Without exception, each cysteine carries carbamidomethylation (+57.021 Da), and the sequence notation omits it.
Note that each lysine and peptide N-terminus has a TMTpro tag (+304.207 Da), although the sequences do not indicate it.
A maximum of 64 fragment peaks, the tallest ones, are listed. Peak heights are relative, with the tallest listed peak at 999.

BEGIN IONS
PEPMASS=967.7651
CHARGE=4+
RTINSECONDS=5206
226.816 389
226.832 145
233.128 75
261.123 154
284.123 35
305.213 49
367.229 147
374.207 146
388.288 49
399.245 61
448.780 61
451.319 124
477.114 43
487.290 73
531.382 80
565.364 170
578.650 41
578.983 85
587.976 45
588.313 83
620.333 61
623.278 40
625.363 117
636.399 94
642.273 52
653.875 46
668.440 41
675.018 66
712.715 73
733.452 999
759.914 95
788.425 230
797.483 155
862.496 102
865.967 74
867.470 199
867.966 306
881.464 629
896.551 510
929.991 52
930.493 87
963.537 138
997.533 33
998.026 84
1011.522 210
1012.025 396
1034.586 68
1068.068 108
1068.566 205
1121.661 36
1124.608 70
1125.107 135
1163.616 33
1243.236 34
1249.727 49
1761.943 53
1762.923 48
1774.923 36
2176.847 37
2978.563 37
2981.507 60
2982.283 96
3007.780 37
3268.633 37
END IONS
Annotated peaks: 233.13 = internal PY-CO | 261.12 = internal PY | 305.21 = intact tag | 367.23 = y4²⁺ | 374.21 = internal PYL | 399.25 = b4²⁺ | 448.78 = b5²⁺ | 451.32 = y1 | 487.29 = internal PYLL | 531.38 = b2 | 565.36 = y2 | 623.28 = internal PQQGPD | 625.36 = b8²⁺ | 636.40 = y3 | 653.88 = b9²⁺ | 668.44 = b3 | 733.45 = y4 | 759.91 = b11²⁺ | 788.43 = b12²⁺ | 797.48 = b4 | 862.50 = y5 | 867.47 = y14²⁺ | 867.97 = y14²⁺ 13C | 881.46 = b13²⁺ | 896.55 = b5 | 929.99 = b14²⁺ | 930.49 = b14²⁺ 13C | 963.54 = y6 | 1011.52 = b15²⁺ | 1012.03 = b15²⁺ 13C | 1034.59 = y7 | 1068.07 = b16²⁺ | 1068.57 = b16²⁺ 13C | 1121.66 = b7 | 1124.61 = b17²⁺ | 1125.11 = b17²⁺ 13C | 1163.62 = y8 | 1249.73 = b8
Best hit: LIHEVPQQGPDGWPYLLVETGAEATEPANK
ID confidence: 99%
Could also be: none close
Mods: only the fixed ones; Precursor error: -0.7 ppm; Explained intensity: 77%; Order taken from the database: L1-I2, P6-Q7, P10-D11, V18-A22

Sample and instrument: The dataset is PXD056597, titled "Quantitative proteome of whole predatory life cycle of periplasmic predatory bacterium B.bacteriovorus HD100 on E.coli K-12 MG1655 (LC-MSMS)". Sample source (organism): Bdellovibrio bacteriovorus HD100. Recorded for this sample: strain: HD100 and K-12 MG1655; material: cell pellet; genotype: wild type; medium: Ca/HEPES buffer. Protease: trypsin. MS instrument: Orbitrap Fusion Lumos.